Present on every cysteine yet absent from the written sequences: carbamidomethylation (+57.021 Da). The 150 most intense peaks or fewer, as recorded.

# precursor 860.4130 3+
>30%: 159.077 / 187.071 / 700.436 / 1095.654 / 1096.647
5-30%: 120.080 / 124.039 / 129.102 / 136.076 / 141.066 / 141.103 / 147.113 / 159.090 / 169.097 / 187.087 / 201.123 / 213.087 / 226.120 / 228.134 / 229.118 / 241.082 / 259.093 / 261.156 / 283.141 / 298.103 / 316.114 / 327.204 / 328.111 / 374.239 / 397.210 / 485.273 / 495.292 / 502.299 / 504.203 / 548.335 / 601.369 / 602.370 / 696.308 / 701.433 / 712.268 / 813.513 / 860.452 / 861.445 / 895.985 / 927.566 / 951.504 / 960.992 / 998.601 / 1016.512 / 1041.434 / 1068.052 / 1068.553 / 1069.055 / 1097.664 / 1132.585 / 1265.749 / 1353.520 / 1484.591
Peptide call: GEEESQEWDSHGLPANIVVQLNK (prob. 99%)
Modified residues: none; Monoisotopic mass: 2578.2300 Da; Error: -5.0 ppm; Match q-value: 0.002; Protein: Uncharacterized protein (A0A3Q7HX94); Location: 107-129; Species: Solanum lycopersicum; Termini: one end was not made by the enzyme; Residues whose order the peaks leave open: G1-E2, S5-E7, W8-H11, G12-L13
Fragment ions: [(147.113, "y1"), (261.156, "y2"), (374.239, "y3"), (502.299, "y4"), (601.369, "y5"), (700.436, "y6"), (813.513, "y7"), (927.566, "y8"), (998.601, "y9"), (1095.654, "y10"), (548.335, "y10++"), (1265.749, "y12"), (895.985, "y16++"), (1068.052, "y19++"), (1132.585, "y20++"), (187.071, "b2"), (316.114, "b3"), (1484.591, "b13"), (129.102, "y1-H2O"), (485.273, "y4-NH3"), (951.504, "y17-H2O++"), (298.103, "b3-H2O"), (1353.520, "b12-H2O"), (159.077, "a2"), (141.103, "PA-CO internal"), (169.097, "PA internal"), (228.134, "NI internal"), (241.082, "EE-H2O internal"), (259.093, "EE internal"), (283.141, "PAN internal"), (327.204, "NIV internal"), (495.292, "PANIV internal"), (159.090, "immonium W"), (602.370, "y5 iso1"), (1068.553, "y19++ iso1"), (1069.055, "y19++ iso2")]

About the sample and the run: The sample was prepared from Solanum lycopersicum. Recorded for this sample: strain: Micro-Tom; material: stamens from 10 mm floral buds. The sample was digested using trypsin. Instrument | Q Exactive.